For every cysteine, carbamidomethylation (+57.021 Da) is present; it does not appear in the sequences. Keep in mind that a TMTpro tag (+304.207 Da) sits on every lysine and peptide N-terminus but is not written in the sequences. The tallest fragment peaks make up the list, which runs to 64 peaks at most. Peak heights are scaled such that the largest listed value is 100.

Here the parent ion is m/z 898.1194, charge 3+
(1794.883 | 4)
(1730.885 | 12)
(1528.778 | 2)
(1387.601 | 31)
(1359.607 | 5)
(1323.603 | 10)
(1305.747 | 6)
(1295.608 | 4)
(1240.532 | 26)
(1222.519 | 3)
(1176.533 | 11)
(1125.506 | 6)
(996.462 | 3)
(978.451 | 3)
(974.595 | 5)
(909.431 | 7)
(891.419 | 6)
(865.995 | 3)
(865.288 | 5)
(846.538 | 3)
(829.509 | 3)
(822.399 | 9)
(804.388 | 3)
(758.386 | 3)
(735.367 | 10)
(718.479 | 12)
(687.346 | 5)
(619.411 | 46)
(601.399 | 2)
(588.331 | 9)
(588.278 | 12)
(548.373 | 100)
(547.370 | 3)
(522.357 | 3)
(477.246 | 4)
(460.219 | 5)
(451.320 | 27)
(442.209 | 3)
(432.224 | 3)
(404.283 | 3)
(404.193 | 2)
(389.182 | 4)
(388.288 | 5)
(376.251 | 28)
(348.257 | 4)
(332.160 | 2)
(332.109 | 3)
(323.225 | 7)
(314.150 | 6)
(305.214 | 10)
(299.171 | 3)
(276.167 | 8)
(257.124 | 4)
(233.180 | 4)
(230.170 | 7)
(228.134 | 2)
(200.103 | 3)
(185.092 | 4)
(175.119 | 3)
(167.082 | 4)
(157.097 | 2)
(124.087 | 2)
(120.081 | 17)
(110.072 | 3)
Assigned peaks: 451.32 (y1 +K), 548.37 (y2 +P), 619.41 (y3 +A), 718.48 (y4 +V), 846.54 (y5 +Q), 974.60 (y7 +GA), 1305.75 (y10 +PSF), 376.25 (b1 +A), 588.33 (b3 +PD), 735.37 (b4 +M[Oxidation]), 822.40 (b5 +S), 909.43 (b6 +S), 996.46 (b7 +S), 1125.51 (b8 +E), 1240.53 (b9 +D), 1387.60 (b10 +F), 601.40 (y3-H2O), 829.51 (y5-NH3), 804.39 (b5-H2O), 891.42 (b6-H2O), 978.45 (b7-H2O), 1176.53 (b9-CH4SO), 1222.52 (b9-H2O), 1323.60 (b10-CH4SO), 348.26 (a1), 1359.61 (a10), 157.10 (PS-CO internal), 167.08 (PS-H2O internal), 185.09 (PS internal), 200.10 (AQ internal), 228.13 (QV internal), 257.12 (GAQ internal), 299.17 (AQV internal), 314.15 (FPS-H2O internal), 332.11 (SED internal), 332.16 (FPS internal), 389.18 (PSFG internal), 404.19 (FGAQ internal), 460.22 (PSFGA internal), 588.28 (PSFGAQ internal), 120.08 (imm F), 305.21 (tag ion)
Possible peptides:
1) APDM[Oxidation]SSSEDFPSFGAQVAPK (confidence 0.99)
Modified residues: oxidation on M4 | Molecular formula: C106[13C]14H184N24[15N]4O39S | Calculated mass: 2691.3347 Da | Error: +0.6 ppm | Explained intensity: 83% | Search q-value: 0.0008 | From protein: Vigilin-like (LOC103064007, A0A9F2WI94) | Position in protein: 124-143 | Organism: Python bivittatus | Measured neutral mass: 2691.336 Da

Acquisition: The material is from Python bivittatus. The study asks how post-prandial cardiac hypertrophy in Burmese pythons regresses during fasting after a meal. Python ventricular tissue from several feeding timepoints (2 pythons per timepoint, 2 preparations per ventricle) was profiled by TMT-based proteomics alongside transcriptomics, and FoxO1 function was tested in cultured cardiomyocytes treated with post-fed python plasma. Conditions of this sample: material: heart ventricle tissue; mixed: pooled feeding timepoints (TMT multiplex). The proteins had been digested by trypsin. The data come from Q Exactive HF-X. Multiply charged fragments may be listed at their singly charged m/z, since the data were charge-deconvoluted.